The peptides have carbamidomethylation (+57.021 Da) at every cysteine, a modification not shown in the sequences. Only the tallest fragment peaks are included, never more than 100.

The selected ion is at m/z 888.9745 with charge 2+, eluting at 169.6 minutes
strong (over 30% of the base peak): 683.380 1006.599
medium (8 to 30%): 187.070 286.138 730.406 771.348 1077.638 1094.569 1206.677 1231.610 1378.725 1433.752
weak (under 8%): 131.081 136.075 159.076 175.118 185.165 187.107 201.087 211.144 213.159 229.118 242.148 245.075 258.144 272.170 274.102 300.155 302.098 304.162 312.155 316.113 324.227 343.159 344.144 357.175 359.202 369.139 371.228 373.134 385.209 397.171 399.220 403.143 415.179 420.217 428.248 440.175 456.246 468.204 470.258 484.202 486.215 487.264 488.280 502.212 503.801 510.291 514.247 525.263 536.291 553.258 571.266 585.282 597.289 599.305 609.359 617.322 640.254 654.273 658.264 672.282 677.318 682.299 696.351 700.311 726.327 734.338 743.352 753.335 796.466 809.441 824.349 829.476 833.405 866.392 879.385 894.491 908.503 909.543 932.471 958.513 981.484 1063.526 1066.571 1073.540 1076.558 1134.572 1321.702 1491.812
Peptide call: GEVLGDEAPLIPVGASPR
ID confidence: firm
Alternatives: none
Formula: C78H129N21O26; Theoretical neutral mass: 1775.9418 Da; Precursor mass error: -4.1 ppm; Bonds covered: 14 of 17; Neutral mass: 1775.934 Da; Order not shown by the fragments: G1-E2, P12-V13, G14-A15
Matched peaks: 159.076 [a2]; 175.118 [y1]; 185.165 [int. VL-CO]; 187.070 [b2]; 201.087 [int. EA]; 211.144 [int. PL]; 213.159 [int. VL]; 229.118 [int. EV]; 245.075 [int. DE]; 258.144 [a3]; 272.170 [y2]; 286.138 [b3]; 302.098 [int. GDE]; 316.113 [int. DEA]; 324.227 [int. PLI]; 359.202 [y3]; 371.228 [a4]; 373.134 [int. GDEA]; 385.209 [int. VLGD]; 399.220 [b4]; 415.179 [int. LGDE]; 428.248 [a5]; 456.246 [b5]; 487.264 [y5]; 503.801 [y10 2+]; 553.258 [b6-H2O]; 571.266 [b6]; 682.299 [b7-H2O]; 683.380 [y7]; 700.311 [b7]; 743.352 [a8]; 753.335 [b8-H2O]; 771.348 [b8]; 796.466 [y8]; 909.543 [y9]; 981.484 [b10]; 1006.599 [y10]; 1066.571 [a11]; 1076.558 [b11-H2O]; 1077.638 [y11]; 1094.569 [b11]; 1206.677 [y12]; 1321.702 [y13]; 1378.725 [y14]; 1491.812 [y15]

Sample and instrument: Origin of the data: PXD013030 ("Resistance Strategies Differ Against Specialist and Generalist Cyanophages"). Sample details: organism: Synechococcus; treatment: cyanophage infection. Protease for the digest: trypsin. MS2 spectra: HCD, acquired on Q Exactive.